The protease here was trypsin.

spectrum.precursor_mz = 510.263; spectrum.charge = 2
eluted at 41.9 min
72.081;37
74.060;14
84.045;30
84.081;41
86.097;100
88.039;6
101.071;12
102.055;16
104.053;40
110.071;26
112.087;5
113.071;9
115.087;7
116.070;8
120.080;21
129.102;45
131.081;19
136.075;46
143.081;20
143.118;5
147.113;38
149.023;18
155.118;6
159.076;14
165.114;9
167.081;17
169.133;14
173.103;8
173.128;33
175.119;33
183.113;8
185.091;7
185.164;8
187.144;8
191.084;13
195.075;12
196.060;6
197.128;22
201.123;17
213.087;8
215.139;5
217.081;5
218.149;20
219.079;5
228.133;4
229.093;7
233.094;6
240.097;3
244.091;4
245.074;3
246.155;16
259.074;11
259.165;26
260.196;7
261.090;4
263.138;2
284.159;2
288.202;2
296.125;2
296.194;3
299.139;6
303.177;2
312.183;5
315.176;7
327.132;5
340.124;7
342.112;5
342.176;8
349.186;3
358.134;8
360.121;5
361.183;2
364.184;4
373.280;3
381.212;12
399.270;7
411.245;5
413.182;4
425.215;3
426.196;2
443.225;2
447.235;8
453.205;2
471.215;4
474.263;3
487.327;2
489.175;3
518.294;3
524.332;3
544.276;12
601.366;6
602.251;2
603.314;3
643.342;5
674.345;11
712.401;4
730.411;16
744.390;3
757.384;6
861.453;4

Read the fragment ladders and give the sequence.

Precursor neutral mass is 1018.511 Da (m/z 510.263, charge state 2+).

y ions: C-terminus first, starting mass water plus a proton (19.018):
y1 147.113: +128.095 = K
y2 260.196: +113.083 = L/I
y3 373.280: +113.084 = L/I
y4 487.327: +114.047 = N
y5 601.366: +114.039 = N
y6 730.411: +129.045 = E
y7 861.453: +131.042 = M
Beyond the last y ion, up to the whole peptide (MH+): 158.07 = maybe A + S, or G + T; order not shown

The steps fix (158.07 Da)MENNLLK, where a mass stands for residues that they leave open. Leu and Ile weigh the same, so both are written L.

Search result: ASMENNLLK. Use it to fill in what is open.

158.07: AS, 158.069 by calculation
Whole peptide: calculated 1018.512 Da, measured 1018.511.

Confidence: secure, 99%
Annotation:
imm. E-H2O	84.05
imm. K-NH3	84.08
imm. L/I	86.10
imm. E	102.06
imm. M	104.05
y1-H2O	129.10
a2	131.08
y1	147.11
b2	159.08
y2	260.20
ENN-H2O internal	340.12
NNL internal	342.18
ENN internal	358.13
y3	373.28
y4	487.33
MENN internal	489.18
y5	601.37
y6-H2O	712.40
y6	730.41
y7	861.45
Probable co-eluting peptide: EM[Oxidation]TVYYAK/2 at m/z 510.74, with y2 218.15, y3 381.21, y4 544.28, y5 643.34, y6 744.39